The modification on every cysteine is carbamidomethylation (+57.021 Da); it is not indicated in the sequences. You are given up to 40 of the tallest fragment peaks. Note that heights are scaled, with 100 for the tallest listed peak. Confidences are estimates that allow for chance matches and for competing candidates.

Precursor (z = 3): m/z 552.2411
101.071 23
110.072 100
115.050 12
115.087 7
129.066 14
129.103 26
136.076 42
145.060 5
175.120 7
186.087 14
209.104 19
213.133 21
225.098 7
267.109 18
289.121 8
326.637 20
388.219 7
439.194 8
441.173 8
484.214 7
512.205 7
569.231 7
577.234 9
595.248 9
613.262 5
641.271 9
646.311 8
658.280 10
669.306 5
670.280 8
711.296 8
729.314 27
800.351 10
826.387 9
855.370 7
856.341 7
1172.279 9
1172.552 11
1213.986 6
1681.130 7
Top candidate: HAETSSGGQAASSHEQA
Reliability: very high, 99%
Chemical formula: C64H99N23O29; Precursor error: +2.2 ppm; Bonds covered: 8 of 16; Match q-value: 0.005; Peptide ends: one end was not made by the enzyme
Interpreted peaks: imm. Q = 101.071 | imm. H = 110.072 | internal GG = 115.050 | internal SG = 145.060 | internal GQ = 186.087 | b2 = 209.104 | internal SH = 225.098 | internal HE = 267.109 | b7-18^2 = 326.637 | b4 = 439.194 | internal SSHE = 441.173 | y4 = 484.214 | b6-18 = 595.248 | b6 = 613.262 | y6 = 658.280 | b7 = 670.280 | y7-18 = 711.296 | y7 = 729.314 | y8 = 800.351 | b9 = 855.370

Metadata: Protein cleavage by trypsin. Data acquired on Q Exactive HF.